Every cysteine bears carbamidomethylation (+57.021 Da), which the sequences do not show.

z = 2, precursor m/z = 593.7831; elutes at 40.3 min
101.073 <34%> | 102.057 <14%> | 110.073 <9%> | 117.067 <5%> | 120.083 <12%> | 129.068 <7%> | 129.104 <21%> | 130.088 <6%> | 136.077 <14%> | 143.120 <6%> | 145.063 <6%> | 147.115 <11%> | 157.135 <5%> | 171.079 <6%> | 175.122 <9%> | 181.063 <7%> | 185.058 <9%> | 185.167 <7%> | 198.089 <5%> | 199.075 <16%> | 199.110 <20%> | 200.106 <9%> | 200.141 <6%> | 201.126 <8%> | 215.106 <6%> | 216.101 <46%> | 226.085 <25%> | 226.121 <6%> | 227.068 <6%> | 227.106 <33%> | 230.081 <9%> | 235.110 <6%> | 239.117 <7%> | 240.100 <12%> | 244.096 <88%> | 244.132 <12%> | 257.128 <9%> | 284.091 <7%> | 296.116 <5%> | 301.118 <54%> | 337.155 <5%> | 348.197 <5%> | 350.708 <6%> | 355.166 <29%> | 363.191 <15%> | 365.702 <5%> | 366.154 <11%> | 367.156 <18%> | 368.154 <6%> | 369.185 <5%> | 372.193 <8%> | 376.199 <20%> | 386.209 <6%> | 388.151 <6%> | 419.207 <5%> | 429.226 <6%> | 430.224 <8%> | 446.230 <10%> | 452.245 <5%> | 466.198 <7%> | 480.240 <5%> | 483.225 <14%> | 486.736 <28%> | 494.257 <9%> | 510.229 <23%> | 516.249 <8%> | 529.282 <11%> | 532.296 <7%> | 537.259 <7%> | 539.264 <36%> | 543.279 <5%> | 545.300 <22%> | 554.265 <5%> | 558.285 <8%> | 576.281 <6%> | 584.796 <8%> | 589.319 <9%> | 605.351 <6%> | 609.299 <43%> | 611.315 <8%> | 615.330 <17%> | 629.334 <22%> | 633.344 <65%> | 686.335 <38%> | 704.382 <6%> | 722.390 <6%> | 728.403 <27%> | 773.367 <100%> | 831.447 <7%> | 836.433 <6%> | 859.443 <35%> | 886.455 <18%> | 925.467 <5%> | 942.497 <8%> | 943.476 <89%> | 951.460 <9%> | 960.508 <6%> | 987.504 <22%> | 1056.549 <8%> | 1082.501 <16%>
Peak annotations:
y1 +R: 175.122
y3 +SN: 376.199
y4 +Y: 539.264
y5 +F: 686.335
y6 +S: 773.367
y7 +L: 886.455
y8 +G: 943.476
b2 +NE: 244.096
b3 +G: 301.118
y8-18: 925.467
b2-18: 226.085
b2-17: 227.068
b3-17: 284.091
b5-18: 483.225
a2: 216.101
int. LSF: 348.197
immonium E: 102.057
immonium F: 120.083
immonium Y: 136.077
Best match: NEGLSFYSNR
Chance of being right: 0.90
Monoisotopic mass: 1185.5415 Da | Matched intensity: 39% | Neutral mass: 1185.552 Da
Looks chimeric with: GSQDKIVVDNIVM[+15.9949]SEK/3 at m/z 593.31, with b2 145.063, y1 147.115, y3 363.191, b4 388.151, y4 510.229, b5 516.249, y5 609.299, b6 629.334, y6 722.390, b7 728.403, y7 836.433, b9 942.497, y8 951.460, b10 1056.549

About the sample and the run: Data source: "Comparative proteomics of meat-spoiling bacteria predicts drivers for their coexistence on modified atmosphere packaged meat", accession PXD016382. The sample: material: bacterial cells; medium: meat simulation medium; time: exponential growth phase. The proteins were cleaved with trypsin. The peptide ions were fragmented by HCD; the mass spectrometer was Q Exactive HF-X.